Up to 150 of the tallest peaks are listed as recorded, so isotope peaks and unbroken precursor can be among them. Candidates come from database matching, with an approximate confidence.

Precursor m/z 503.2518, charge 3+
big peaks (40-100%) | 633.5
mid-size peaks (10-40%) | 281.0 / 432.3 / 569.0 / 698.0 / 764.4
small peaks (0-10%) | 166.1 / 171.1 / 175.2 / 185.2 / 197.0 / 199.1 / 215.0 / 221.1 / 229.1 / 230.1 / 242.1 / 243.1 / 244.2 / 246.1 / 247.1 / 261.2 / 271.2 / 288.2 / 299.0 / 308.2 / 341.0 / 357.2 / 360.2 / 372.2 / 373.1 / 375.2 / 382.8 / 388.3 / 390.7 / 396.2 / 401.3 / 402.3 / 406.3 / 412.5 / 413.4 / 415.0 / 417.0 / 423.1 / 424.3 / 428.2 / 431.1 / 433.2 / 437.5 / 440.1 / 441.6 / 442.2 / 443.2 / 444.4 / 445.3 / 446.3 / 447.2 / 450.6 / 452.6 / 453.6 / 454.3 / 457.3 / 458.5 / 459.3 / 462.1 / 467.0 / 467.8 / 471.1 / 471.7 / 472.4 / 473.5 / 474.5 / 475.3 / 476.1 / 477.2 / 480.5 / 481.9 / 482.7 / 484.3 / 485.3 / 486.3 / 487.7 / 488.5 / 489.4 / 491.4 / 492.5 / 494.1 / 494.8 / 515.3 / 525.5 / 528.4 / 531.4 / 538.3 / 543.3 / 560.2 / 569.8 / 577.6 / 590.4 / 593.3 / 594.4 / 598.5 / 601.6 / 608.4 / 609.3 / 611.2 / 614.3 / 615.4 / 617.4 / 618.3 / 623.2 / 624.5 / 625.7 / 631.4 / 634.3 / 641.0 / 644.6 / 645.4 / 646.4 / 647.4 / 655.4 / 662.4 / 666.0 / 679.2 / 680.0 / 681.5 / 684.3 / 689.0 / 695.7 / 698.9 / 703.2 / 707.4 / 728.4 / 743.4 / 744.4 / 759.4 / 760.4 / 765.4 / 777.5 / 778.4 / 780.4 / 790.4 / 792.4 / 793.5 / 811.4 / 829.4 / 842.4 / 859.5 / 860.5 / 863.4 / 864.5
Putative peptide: IEESREM[+15.9949]ESLLR
Estimated probability: 98%
Modified residues: oxidation on M7; Elemental formula: C61H106N18O24S; Theoretical neutral mass: 1506.7348 Da; Intensity explained: 47%; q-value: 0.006; Order taken from the database: S4-E6, E8-R12
Marked peaks: 764.4 y6, 569.0 y9^2, 633.5 y10^2, 698.0 y11^2, 243.1 b2, 446.3 b7^2, 624.5 y10-H2O^2, 215.0 a2, 765.4 y6 iso1

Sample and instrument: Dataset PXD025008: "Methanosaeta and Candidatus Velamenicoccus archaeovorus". The protease here was trypsin. Spectra were acquired by CID fragmentation; the instrument was LTQ Orbitrap Velos. Expect fragment mass errors of up to 0.5 m/z.